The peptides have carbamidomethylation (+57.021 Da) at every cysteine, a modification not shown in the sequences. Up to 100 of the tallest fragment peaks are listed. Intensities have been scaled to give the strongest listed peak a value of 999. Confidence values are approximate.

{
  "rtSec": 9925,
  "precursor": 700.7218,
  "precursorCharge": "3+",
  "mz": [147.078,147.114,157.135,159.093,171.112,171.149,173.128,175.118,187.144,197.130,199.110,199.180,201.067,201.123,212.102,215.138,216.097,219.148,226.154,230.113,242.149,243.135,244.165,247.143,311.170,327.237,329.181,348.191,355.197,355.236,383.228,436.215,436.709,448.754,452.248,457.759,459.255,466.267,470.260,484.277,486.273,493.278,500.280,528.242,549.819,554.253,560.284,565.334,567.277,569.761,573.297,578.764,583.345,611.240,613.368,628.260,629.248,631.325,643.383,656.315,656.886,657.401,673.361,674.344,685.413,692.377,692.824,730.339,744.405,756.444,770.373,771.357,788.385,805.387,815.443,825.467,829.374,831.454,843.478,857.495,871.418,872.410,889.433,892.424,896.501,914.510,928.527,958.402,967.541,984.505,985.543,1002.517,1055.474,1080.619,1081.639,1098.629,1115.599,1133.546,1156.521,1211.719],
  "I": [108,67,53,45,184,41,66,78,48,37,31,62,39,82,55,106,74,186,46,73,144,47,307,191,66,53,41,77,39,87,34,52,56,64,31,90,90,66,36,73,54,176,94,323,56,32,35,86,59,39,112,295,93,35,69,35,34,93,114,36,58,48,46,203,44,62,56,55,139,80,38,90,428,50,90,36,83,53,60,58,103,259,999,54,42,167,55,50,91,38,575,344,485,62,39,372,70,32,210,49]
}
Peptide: AVAIMKAASAALITNTNSQPK
Estimated confidence: 99%
Mods: none; Elemental formula: C90H158N26O29S; Monoisotopic mass: 2099.1409 Da; Explained intensity: 59%; Cleavages seen: 16 of 20; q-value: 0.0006; Order taken from the database: A1-V2, K6-A8, S18-Q19
Fragment annotation: 147.114 is y1, 244.165 is y2, 459.255 is y4, 573.297 is y5, 674.344 is y6, 788.385 is y7, 889.433 is y8, 1002.517 is y9, 1115.599 is y10, 171.112 is b2, 242.149 is b3, 355.236 is b4, 486.273 is b5, 756.444 is b8, 843.478 is b9, 914.510 is b10, 457.759 is b10++, 985.543 is b11, 493.278 is b11++, 1098.629 is b12, 549.819 is b12++, 1211.719 is b13, 656.886 is b14++, 226.154 is y2-H2O, 355.197 is y3-NH3, 770.373 is y7-H2O, 771.357 is y7-NH3, 871.418 is y8-H2O, 872.410 is y8-NH3, 436.215 is y8-H2O++, 436.709 is y8-NH3++, 984.505 is y9-H2O, 825.467 is b9-H2O, 896.501 is b10-H2O, 448.754 is b10-H2O++, 967.541 is b11-H2O, 484.277 is b11-H2O++, 1080.619 is b12-H2O, 327.237 is a4, 187.144 is internal-IT-CO, 212.102 is internal-AAS-H2O, 215.138 is internal-IT, 216.097 is internal-TN, 230.113 is internal-AAS, 311.170 is internal-ITN-H2O, 329.181 is internal-ITN

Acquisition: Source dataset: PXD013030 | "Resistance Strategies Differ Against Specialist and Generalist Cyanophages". Sample conditions: organism: Synechococcus; treatment: cyanophage infection. Proteins were proteolysed with trypsin. Instrument = Q Exactive; fragmentation = HCD.